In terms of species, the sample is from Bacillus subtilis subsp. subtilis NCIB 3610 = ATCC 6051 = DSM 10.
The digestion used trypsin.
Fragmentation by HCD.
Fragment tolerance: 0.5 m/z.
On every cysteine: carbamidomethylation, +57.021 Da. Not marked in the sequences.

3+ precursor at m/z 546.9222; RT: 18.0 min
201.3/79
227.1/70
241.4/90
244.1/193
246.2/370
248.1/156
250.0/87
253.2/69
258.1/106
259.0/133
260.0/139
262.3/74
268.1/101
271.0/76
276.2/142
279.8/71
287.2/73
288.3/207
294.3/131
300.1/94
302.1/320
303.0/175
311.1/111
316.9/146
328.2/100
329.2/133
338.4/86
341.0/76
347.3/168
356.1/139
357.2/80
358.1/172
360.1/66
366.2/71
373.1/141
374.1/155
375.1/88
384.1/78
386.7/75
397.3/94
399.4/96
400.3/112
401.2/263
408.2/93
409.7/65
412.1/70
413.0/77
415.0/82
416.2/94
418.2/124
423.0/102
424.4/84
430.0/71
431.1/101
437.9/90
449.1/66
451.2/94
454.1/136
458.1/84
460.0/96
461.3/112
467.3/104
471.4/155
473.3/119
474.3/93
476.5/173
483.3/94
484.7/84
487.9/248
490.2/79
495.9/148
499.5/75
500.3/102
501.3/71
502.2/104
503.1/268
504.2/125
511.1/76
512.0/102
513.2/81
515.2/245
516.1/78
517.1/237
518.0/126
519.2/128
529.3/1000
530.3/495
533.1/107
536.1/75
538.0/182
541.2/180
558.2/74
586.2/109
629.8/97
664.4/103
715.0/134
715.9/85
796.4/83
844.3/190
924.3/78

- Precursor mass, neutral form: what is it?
  1637.745 Da, the result of (m/z minus 1.00728) times 3.

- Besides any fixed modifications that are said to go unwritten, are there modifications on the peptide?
  Nope.

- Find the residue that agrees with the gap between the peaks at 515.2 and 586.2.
  Gap of 71.0 observed, consistent with residue mass 71.0 for alanine (A).

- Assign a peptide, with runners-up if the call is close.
  TREQAEEYNHSFK (confidence 99%)

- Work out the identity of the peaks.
  b4+ 515.2 | b7+ 844.3 | b6++ 358.1 | y2+ 294.3 | b5+ 586.2 | b2+ or b4++ 258.1 | b7++ 423.0 | b10++ 629.8 | b4+ isotope 516.1 | y7+ 924.3

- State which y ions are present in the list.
  y2 and y7.

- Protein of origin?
  Endoribonuclease YbeY (ybeY, P46347), residues 101 to 113.

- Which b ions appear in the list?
  b4, b5, b6, b7 and b10.

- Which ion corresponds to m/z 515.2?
  Peak at m/z 515.2, assigned b4+: the first 4 residues (TREQ), charge 1+.